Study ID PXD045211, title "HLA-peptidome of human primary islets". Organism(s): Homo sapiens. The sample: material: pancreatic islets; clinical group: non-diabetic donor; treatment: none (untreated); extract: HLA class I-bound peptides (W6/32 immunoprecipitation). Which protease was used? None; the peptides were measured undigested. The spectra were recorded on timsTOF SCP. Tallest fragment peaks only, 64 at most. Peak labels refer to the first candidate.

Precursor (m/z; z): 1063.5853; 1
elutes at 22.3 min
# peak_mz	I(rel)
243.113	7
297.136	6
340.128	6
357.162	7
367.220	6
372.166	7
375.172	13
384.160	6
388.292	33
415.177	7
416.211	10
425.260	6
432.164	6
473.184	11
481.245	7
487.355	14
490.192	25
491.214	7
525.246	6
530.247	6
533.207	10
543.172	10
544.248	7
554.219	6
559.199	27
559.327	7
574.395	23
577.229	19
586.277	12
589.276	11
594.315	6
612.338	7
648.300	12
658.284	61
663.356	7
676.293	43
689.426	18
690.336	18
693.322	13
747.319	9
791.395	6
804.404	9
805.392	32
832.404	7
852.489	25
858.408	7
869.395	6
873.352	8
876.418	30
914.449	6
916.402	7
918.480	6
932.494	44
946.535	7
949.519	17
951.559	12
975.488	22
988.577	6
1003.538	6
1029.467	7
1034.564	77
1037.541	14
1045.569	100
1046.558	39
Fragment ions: 1045.57 precursor-H2O, 658.28 b6-H2O, 932.49 b8, 676.29 b6, 1046.56 precursor-NH3, 388.29 y3, 559.20 b5-H2O, 852.49 y7, 490.19 b4, 574.40 y5, 577.23 b5, 689.43 y6, 949.52 y8, 487.36 y4, 375.17 b3, 648.30 a6, 473.18 b4-NH3, 804.40 b7, 914.45 b8-H2O
Putative peptide: NPYDSVKKI
Probability: 99%
PTMs: none
Elemental formula: C48H78N12O15
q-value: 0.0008
Protein match: Ubiquitin D (UBD, O15205)
Taxon: Homo sapiens
Neutral mass: 1062.578 Da